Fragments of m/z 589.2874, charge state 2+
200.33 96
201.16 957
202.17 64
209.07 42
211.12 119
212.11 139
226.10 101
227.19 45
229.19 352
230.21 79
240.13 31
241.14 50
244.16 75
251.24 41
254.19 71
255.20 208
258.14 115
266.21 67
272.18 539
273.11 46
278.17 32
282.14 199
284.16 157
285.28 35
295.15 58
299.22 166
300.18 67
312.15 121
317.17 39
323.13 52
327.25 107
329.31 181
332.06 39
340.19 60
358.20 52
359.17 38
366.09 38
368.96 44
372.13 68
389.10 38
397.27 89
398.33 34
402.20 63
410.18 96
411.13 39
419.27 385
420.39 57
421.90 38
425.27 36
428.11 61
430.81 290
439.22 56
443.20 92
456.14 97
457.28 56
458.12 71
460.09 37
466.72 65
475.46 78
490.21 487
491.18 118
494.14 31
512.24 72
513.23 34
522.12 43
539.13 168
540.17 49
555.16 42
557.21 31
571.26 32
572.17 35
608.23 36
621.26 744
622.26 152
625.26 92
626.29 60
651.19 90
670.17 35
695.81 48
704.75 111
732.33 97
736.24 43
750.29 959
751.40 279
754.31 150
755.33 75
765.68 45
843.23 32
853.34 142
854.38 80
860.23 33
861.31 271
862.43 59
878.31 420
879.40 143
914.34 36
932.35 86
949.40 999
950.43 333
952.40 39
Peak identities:
* 201.16 = a(2)
* 211.12 = b(2)-H2O
* 229.19 = b(2)
* 255.20 = y(2)-NH3
* 272.18 = y(2) or a(3)
* 282.14 = b(3)-H2O
* 402.20 = y(3)-NH3
* 410.18 = b(4)-H2O
* 419.27 = y(3)
* 420.39 = y(3) iso1
* 428.11 = b(4)
* 430.81 = y(7)-H2O++
* 490.21 = y(4)
* 491.18 = y(4) iso1
* 539.13 = b(5)-H2O
* 557.21 = b(5)
* 621.26 = y(5)
* 622.26 = y(5) iso1
* 670.17 = b(6)-H2O
* 732.33 = y(6)-H2O
* 750.29 = y(6)
* 751.40 = y(6) iso1
* 861.31 = y(7)-NH3
* 862.43 = y(7)-NH3 iso1
* 878.31 = y(7)
* 879.40 = y(7) iso1
* 932.35 = y(8)-NH3
* 949.40 = y(8)
* 950.43 = y(8) iso1
Interpretation: EVAQEMAFPR
Estimated probability: 99%
Formula: C51H80N14O16S
Monoisotopic mass: 1176.5597 Da
Intensity explained: 65%
Bond coverage: 6 of 9
Taxon: Bacillus subtilis
Residues the ladder does not order: E1-V2, F8-R10

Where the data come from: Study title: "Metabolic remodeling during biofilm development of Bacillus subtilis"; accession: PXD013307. The sample under study is from Bacillus subtilis subsp. subtilis NCIB 3610 = ATCC 6051 = DSM 10. The sample: strain: NCIB 3610; material: pellicle biofilm cells; time: 28 h. Digest: trypsin. Fragmentation was carried out by HCD. MS2 resolution: low (0.5 m/z tolerance).